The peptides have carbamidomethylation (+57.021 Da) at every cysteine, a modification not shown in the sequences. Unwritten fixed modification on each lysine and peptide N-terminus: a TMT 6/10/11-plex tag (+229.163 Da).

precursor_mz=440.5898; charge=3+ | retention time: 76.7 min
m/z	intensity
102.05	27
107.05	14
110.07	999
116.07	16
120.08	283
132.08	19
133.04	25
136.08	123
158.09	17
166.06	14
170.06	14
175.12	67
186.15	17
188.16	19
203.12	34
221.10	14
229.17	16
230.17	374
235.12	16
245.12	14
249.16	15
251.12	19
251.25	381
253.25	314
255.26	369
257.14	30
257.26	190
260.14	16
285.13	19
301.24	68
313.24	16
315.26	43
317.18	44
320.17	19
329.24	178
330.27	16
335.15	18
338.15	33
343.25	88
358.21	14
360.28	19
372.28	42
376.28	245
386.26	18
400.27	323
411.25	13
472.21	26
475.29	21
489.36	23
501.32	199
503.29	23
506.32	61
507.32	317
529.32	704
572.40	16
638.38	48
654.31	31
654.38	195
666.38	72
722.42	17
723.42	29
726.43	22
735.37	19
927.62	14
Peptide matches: {"VAEHFMK": 0.98}
Modified residues: only the fixed ones
Formula: C55[13C]8H100N12[15N]2O14S
Mass error: +0.2 ppm
Intensity explained: 64%
Bond coverage: 6 of 6
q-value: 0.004
Protein: Metalloendopeptidase (MGAL_10B038792, A0A8B6CNH6)
Precursor neutral mass: 1318.748 Da
Stretches of unproven order: none
Fragment ions:
  102.05 Imm-E
  110.07 Imm-H
  120.08 Imm-F
  230.17 cleaved tag
  257.14 int(HF-CO)
  285.13 int(HF)
  301.24 a1
  329.24 b1
  338.15 int(AEH)
  372.28 a2
  376.28 y1
  400.27 b2
  501.32 a3
  507.32 y2
  529.32 b3
  638.38 a4
  654.38 y3
  666.38 b4

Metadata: Origin (species): Mytilus galloprovincialis. The sample: run type: fraction series; material: hemocytes; tmt mix: 5 control and 5 Vibrio splendidus infected pools; fraction: high pH fraction 6. The digesting enzyme was trypsin. Analysis was carried out on LTQ Orbitrap Elite.